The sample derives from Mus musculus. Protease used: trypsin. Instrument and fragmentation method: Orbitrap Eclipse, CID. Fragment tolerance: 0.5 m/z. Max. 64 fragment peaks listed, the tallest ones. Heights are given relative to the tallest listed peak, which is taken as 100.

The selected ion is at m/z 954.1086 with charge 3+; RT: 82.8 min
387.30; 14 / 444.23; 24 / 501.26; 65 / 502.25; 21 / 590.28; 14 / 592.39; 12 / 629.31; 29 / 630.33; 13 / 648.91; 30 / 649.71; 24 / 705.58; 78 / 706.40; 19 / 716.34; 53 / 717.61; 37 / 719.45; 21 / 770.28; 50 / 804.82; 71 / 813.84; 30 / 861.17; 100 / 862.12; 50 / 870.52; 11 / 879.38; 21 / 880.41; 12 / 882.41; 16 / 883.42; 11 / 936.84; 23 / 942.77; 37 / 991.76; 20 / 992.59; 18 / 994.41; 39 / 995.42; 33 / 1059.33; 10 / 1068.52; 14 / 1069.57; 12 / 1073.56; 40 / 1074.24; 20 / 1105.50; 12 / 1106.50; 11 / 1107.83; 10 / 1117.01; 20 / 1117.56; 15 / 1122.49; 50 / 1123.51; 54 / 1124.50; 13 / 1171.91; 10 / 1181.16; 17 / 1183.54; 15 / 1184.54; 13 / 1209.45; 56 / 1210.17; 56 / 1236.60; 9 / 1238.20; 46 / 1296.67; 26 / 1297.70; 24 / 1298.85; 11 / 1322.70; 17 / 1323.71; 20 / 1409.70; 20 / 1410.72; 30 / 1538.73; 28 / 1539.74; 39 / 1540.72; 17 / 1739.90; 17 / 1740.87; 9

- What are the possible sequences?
  (+229.16)-C(+57.02)TVEYGEDLLESIQDYSQGGPDR, 0.99

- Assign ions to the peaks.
  861.17  b13-18^2+
705.58  b10^2+
501.26  y5
1209.45  b19^2+
716.34  y7
770.28  b11^2+
1122.49  y10
994.41  y9
813.84  b12^2+
648.91  b9^2+
629.31  y6
1538.73  b11
1296.67  b9
1297.70  b9 iso1
444.23  y4
502.25  y5 iso1
879.38  y8
719.45  b4
991.76  b15^2+
1117.01  b17^2+
1409.70  b10
1322.70  y12
882.41  b5
1183.54  b8
387.30  y3
590.28  b3
1068.52  b7
630.33  y6 iso1
1184.54  b8 iso1
1105.50  y10-17
880.41  y8 iso1
592.39  b8^2+
883.42  b5 iso1

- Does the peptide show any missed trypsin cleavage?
  Zero.

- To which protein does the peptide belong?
  DNA (cytosine-5)-methyltransferase 1 (Dnmt1, P13864), residues 1063 to 1085.

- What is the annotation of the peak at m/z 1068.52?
  The ion observed at m/z 1068.52 is b7. It represents the first 7 residues (CTVEYGE), charge 1+.

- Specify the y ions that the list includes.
  y3, y4, y5, y6, y7, y8, y9, y10 and y12.